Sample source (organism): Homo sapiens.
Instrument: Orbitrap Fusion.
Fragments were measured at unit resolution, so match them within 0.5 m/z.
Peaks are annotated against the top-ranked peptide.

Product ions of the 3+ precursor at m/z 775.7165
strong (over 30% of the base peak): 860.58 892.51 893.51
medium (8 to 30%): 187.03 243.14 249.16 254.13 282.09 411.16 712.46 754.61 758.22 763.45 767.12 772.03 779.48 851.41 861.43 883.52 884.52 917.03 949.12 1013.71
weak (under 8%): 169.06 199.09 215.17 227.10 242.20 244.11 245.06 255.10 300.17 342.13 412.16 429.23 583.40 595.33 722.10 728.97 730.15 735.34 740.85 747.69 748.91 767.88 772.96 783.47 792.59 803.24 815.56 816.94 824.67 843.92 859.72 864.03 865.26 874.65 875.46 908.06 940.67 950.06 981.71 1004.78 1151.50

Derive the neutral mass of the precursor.
2324.128 Da, found by subtracting 1.00728 from the m/z and multiplying the difference by 3.

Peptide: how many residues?
Its length is 19 residues.

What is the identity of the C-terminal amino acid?
K, lysine.

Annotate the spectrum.
- 169.06: b2-18
- 187.03: b2
- 242.20: y2
- 282.09: b3-18
- 300.17: b3
- 411.16: b4-18
- 429.23: b4
- 722.10: y11^2+
- 772.03: b13^2+
- 779.48: y12^2+
- 783.47: y6
- 843.92: y13^2+
- 883.52: b8 or y14-18^2+
- 892.51: y14^2+
- 949.12: y15^2+
- 1013.71: y16^2+

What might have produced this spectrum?
EGLELPEDEEEK[+8.0142]K[+8.0142]K[+8.0142]M[+15.9949]EESK[+8.0142] (prob. 0.99)

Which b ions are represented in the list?
b2, b3, b4 and b13.